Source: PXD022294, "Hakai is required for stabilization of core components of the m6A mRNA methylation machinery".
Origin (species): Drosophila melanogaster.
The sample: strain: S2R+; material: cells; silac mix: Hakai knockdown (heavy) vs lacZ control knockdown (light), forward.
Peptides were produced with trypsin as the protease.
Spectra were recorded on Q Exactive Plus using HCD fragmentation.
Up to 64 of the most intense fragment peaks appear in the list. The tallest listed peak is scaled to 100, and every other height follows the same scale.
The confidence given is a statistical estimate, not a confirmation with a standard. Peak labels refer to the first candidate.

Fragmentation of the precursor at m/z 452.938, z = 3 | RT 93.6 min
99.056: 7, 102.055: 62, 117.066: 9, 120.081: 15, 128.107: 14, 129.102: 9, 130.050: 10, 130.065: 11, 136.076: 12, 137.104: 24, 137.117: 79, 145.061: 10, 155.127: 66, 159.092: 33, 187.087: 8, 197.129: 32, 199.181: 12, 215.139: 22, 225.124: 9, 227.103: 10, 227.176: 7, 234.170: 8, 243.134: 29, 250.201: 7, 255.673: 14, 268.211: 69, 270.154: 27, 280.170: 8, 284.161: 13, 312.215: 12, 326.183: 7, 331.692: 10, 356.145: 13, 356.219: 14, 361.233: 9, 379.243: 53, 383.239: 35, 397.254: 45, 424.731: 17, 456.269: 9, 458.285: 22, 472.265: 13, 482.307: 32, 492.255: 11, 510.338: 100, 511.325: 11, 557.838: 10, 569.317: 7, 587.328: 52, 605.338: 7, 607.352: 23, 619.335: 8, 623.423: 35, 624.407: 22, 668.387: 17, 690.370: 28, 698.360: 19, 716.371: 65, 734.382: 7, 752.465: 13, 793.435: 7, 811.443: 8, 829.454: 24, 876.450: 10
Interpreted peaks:
- 155.127: y(1)
- 268.211: y(2)
- 397.254: y(3)
- 510.338: y(4)
- 255.673: y(4)²⁺
- 623.423: y(5)
- 312.215: y(5)²⁺
- 752.465: y(6)
- 557.838: y(9)²⁺
- 243.134: b(2)
- 379.243: b(3)
- 605.338: b(5)
- 734.382: b(6)
- 137.117: y(1)-H2O
- 250.201: y(2)-H2O
- 225.124: b(2)-H2O
- 361.233: b(3)-H2O
- 458.285: b(4)-H2O
- 587.328: b(5)-H2O
- 716.371: b(6)-H2O
- 829.454: b(7)-H2O
- 472.265: b(8)-NH3²⁺
- 102.055: a(1)
- 215.139: a(2)
- 199.181: internal LI-CO
- 227.103: internal PE
- 227.176: internal LI
- 234.170: internal K[+8.0142]P
- 356.145: internal PEE
- 356.219: internal ELI
- 492.255: internal K[+8.0142]PEE
Proposed peptide: ELK[+8.0142]PEELIEIK[+8.0142]
Certainty: high, 99%
Formula: C49[13C]12H105N9[15N]4O20; Share of listed intensity explained: 64%; Bonds covered: 8 of 10; Source protein: Pre-mRNA-processing factor 19 (Prp19, Q7KLW9); Species: Drosophila melanogaster; Observed mass: 1355.792 Da